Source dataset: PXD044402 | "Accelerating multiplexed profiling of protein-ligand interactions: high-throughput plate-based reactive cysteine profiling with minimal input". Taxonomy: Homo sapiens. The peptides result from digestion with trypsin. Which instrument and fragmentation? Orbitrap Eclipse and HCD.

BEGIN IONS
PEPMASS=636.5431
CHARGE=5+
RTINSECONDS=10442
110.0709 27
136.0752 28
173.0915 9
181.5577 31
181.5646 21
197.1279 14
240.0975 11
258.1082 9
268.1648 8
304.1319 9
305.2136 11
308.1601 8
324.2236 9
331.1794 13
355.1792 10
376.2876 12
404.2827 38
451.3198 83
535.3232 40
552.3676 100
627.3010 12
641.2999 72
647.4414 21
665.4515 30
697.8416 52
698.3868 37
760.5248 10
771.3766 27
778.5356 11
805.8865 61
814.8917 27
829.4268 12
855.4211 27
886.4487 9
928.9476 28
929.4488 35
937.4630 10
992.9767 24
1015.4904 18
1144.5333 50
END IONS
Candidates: {"[TMTpro]-VMYMGEEHLFSVEQITAMLLTK[TMTpro]": "99%"}
Modified residues: a TMTpro tag on the N-terminus and a TMTpro tag on K22; Formula: C131[13C]14H234N28[15N]4O40S3; Calculated monoisotopic mass: 3177.6773 Da; Precursor error: +0.6 ppm; Matched intensity: 88%; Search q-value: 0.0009; From protein: Heat shock protein 105 kDa (HSPH1, Q92598); Position in protein: 103-124; Neutral mass: 3177.679 Da
Marked peaks: y2+ = 552.37 | y1+ = 451.32 | b8++ = 641.30 | b11-H2O++ = 805.89 | b9++ = 697.84 | b7+ = 1144.53 | b2+ = 535.32 | b1+ = 404.28 | b3+ = 698.39 | b13++ isotope = 929.45 | y3+ = 665.45 | b13++ = 928.95 | immonium Y = 136.08 | b12-H2O++ = 855.42 | b10++ = 771.38 | immonium H = 110.07 | b11++ = 814.89 | b14++ = 992.98 | y3-H2O+ = 647.44 | b6+ = 1015.49 | a1+ = 376.29 | b4+ = 829.43 | internal EQ-H2O = 240.10 | whole tag = 305.21 | y4+ = 778.54 | y4-H2O+ = 760.52 | internal TAM = 304.13 | y3-H2O++ = 324.22 | internal EQ = 258.11 | b5+ = 886.45 | internal TA = 173.09